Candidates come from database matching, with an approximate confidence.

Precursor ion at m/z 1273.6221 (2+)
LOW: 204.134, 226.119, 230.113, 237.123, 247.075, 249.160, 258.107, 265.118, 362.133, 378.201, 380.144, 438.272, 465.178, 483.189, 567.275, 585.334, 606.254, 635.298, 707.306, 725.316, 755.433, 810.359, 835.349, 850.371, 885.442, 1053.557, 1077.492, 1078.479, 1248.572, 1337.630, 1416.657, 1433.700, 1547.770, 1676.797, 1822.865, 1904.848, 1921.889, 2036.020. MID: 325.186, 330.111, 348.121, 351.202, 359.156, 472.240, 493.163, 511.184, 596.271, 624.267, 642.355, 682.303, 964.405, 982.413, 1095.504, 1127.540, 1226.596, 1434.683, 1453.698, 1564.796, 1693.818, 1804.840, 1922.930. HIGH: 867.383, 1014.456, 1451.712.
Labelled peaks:
- 204.134: y2 +GK
- 351.202: y3 +F
- 567.275: y5 +SE
- 682.303: y6 +D
- 810.359: y7 +Q
- 867.383: y8 +G
- 1014.456: y9 +F
- 1127.540: y10 +L
- 1226.596: y11 +V
- 1451.712: y13 +PQ
- 1564.796: y14 +L
- 1922.930: y17 +TQE
- 2036.020: y18 +I
- 247.075: b2 +MD
- 348.121: b3 +T
- 511.184: b4 +Y
- 624.267: b5 +I
- 725.316: b6 +T
- 982.413: b8 +QE
- 1095.504: b9 +L
- 1337.630: y12-NH3
- 1433.700: y13-H2O
- 1434.683: y13-NH3
- 1547.770: y14-NH3
- 1676.797: y15-NH3
- 330.111: b3-H2O
- 606.254: b5-H2O
- 707.306: b6-H2O
- 964.405: b8-H2O
- 1077.492: b9-H2O
- 1078.479: b9-NH3
- 483.189: a4
- 596.271: a5
- 226.119: int. PQ
- 230.113: int. TQ
- 237.123: int. TY-CO
- 258.107: int. QE
- 265.118: int. TY
- 325.186: int. PQV
- 359.156: int. TQE
- 362.133: int. DTY-H2O
- 378.201: int. TYI
- 380.144: int. DTY
- 438.272: int. LPQV
- 472.240: int. ITQE
- 585.334: int. PQVLF
- 642.355: int. PQVLFG
ID: MDTYITQELPQVLFGQDSEFGK [fairly high]
Elemental formula: C114H172N26O38S
Calculated mass: 2545.2047 Da
Precursor mass error: +9.8 ppm
Matched intensity: 87%
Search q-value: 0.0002
Observed mass: 2545.230 Da
Stretches of unproven order: M1-D2, Q7-E8, P10-Q11, S18-E19, G21-K22

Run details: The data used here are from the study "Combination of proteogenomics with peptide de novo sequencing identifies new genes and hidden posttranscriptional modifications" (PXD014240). Taxonomy: Sordaria macrospora. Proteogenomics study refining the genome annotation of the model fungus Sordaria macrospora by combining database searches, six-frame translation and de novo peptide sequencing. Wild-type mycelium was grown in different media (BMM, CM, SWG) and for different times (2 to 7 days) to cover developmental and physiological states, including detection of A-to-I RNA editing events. Proteolysis was carried out with trypsin.